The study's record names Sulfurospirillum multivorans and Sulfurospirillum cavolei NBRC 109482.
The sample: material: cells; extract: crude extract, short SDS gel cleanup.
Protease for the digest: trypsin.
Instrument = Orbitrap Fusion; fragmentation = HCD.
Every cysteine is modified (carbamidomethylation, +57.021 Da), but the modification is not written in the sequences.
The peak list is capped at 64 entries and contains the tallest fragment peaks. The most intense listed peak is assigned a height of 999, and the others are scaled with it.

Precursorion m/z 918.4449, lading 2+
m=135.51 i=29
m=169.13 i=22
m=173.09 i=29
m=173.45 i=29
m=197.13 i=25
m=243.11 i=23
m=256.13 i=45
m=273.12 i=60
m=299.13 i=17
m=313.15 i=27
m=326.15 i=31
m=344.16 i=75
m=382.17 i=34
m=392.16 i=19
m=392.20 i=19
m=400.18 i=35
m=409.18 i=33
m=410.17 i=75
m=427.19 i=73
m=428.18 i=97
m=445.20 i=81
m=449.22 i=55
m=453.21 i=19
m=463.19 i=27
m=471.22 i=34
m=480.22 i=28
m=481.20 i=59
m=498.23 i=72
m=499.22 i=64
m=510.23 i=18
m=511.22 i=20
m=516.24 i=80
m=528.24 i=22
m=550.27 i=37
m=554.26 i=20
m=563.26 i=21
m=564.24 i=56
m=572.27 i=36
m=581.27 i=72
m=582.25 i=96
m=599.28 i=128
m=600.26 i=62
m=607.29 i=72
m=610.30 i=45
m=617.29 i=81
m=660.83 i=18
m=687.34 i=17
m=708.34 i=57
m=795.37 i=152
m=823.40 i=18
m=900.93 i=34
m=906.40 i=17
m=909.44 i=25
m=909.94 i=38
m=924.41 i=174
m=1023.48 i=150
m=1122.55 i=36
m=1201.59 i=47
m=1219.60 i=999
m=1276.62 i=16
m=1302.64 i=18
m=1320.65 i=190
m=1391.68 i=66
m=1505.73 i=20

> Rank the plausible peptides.
ATTGNATPVVESTGTGGGMK
Match probability: 99%
Alternatives: none found

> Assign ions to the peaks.
1219.60 = y13, 1320.65 = y14, 924.41 = y10, 795.37 = y9, 1023.48 = y11, 599.28 = b7-H2O, 428.18 = b5-NH3, 445.20 = b5, 617.29 = b7, 516.24 = b6, 344.16 = int(TGNA), 427.19 = b5-H2O, 498.23 = b6-H2O, 607.29 = y7, 1391.68 = y15, 499.22 = b6-NH3, 600.26 = b7-NH3, 273.12 = int(TGN), 708.34 = y8, 449.22 = y5, 1201.59 = y13-H2O, 256.13 = b3-H2O, 610.30 = y13^2+, 909.94 = precursor-NH3^2+, 550.27 = y6, 1122.55 = y12, 173.09 = b2, 313.15 = b4-H2O, 909.44 = precursor-H2O^2+, 197.13 = int(PV), 243.11 = int(GNA), 169.13 = int(PV-CO), 1505.73 = y16, 392.20 = y4, 823.40 = y18-H2O^2+, 1302.64 = y14-H2O, 660.83 = y14^2+, 687.34 = y15-H2O^2+, 906.40 = y10-H2O

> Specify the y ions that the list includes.
y4, y5, y6, y7, y8, y9, y10, y11, y12, y13, y14, y15 and y16.

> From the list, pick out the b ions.
b2, b5, b6 and b7.